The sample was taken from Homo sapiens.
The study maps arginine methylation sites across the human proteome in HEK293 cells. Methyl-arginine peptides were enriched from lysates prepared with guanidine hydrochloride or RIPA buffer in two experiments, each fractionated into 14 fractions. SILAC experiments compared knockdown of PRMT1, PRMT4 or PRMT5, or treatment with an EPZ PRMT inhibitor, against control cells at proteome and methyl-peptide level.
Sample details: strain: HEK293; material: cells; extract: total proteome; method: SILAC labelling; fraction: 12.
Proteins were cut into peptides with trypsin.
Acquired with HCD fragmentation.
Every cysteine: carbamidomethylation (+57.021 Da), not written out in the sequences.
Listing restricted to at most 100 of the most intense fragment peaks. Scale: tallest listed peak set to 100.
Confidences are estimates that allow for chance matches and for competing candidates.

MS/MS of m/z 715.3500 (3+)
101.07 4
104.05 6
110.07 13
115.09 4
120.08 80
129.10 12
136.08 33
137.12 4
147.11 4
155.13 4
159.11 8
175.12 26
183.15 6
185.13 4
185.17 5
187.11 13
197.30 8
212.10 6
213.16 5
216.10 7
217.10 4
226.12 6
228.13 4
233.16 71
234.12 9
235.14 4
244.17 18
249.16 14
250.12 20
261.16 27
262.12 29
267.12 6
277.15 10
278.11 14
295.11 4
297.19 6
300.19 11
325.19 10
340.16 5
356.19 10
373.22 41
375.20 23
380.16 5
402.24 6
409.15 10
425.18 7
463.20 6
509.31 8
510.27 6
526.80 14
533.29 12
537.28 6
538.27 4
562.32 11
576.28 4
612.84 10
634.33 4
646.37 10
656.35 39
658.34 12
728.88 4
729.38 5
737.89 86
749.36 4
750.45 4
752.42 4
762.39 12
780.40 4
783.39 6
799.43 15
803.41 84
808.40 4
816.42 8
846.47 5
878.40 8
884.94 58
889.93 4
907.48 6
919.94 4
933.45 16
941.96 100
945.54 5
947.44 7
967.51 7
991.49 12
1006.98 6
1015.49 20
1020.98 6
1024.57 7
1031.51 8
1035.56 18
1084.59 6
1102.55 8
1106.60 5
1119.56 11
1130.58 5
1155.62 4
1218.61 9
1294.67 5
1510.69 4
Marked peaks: 104.05 imm. M; 120.08 imm. F; 136.08 imm. Y; 175.12 y1; 233.16 a2; 234.12 int. FN-CO; 250.12 int. NY-CO; 261.16 b2; 262.12 int. FN; 267.12 int. YM-CO; 278.11 int. NY; 295.11 int. YM; 356.19 y3-NH3; 373.22 y3; 375.20 b3; 409.15 int. NYM; 425.18 int. FNY; 510.27 a4; 526.80 y9 2+; 538.27 b4; 562.32 y10 2+; 612.84 y11 2+; 656.35 y12 2+; 728.88 y13-H2O 2+; 729.38 y13-NH3 2+; 737.89 y13 2+; 799.43 y7; 803.41 y14 2+; 884.94 y15 2+; 933.45 y16-NH3 2+; 941.96 y16 2+; 1006.98 y17-NH3 2+; 1015.49 y17 2+; 1035.56 y9-NH3; 1106.60 y10-NH3; 1294.67 y12-NH3
Plausible peptides:
- LFNYMYSTAPRPSLEPTR picked at isotope +1 90%
Elemental formula: C97H147N25O28S | Explained intensity: 68% | Protein: [Pyruvate dehydrogenase (acetyl-transferring)] kinase isozyme 3, mitochondrial (PDK3, Q15120) | Protein's organism: Homo sapiens | Order taken from the database: P10-R11, P12-E15, P16-T17